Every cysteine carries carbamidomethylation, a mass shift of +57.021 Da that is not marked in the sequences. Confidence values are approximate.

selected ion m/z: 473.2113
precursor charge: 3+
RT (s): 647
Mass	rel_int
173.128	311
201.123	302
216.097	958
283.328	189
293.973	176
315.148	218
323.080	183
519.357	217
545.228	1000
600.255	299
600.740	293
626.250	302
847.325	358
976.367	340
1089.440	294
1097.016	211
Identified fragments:
- 173.128: a2
- 201.123: b2
- 216.097: int SQ
- 545.228: y8^2
- 600.255: y9-H2O^2
- 600.740: y9-NH3^2
- 847.325: y6
- 976.367: y7
- 1089.440: y8
Assignment: LSQLENCHCEK
Reliability: very likely
Competing matches: none
Intensity explained: 74%
Protein's organism: Homo sapiens
Neutral mass: 1416.612 Da

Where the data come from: Species sampled: Homo sapiens. The sample: strain: HEK293T; material: recombinant protein purified from conditioned medium; genotype: POGLUT2 and POGLUT3 double knockout; protein: FBN2 N-terminal fragment. Enzyme used for proteolysis: trypsin. Instrument and fragmentation method: Q Exactive, HCD.